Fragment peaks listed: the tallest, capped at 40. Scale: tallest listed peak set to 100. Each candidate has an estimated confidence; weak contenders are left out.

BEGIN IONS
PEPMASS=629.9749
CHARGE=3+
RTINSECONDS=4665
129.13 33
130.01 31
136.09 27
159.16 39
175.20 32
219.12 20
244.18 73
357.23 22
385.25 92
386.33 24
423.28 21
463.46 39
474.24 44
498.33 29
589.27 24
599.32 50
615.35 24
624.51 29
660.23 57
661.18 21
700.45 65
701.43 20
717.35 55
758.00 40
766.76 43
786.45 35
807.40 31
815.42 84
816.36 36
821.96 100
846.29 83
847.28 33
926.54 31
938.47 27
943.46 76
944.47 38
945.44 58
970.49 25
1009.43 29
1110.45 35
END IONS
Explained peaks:
| m/z | ion |
|---|---|
| 385.25 | y3 |
| 815.42 | y7 |
| 846.29 | b7 |
| 943.46 | y8 |
| 700.45 | y6 |
| 945.44 | b8 |
| 660.23 | b6 |
| 599.32 | y5 |
| 159.16 | imm W |
| 944.47 | y8 13C |
| 816.36 | y7 13C |
| 847.28 | b7 13C |
| 175.20 | y1 |
| 498.33 | y4 |
| 386.33 | y3 13C |
| 661.18 | b6 13C |
| 701.43 | y6 13C |
Rank 1: KEGDDDWVQDTTIPLR
Confidence: firm
Theoretical neutral mass: 1886.9010 Da; Mass error: +1.0 ppm; Intensity explained: 50%; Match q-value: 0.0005; From protein: Titin isoform X1 (ttn.2, A0AC58GHF7); Residues: 19412-19427; Residues whose order the peaks leave open: K1-D6, P14-L15

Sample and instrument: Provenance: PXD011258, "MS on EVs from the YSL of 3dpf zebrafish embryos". Species of origin: Danio rerio. The protease used was trypsin. Instrument used: LTQ Orbitrap. Fragmentation used: HCD. Low-resolution MS/MS; allow 0.5 m/z on fragment masses.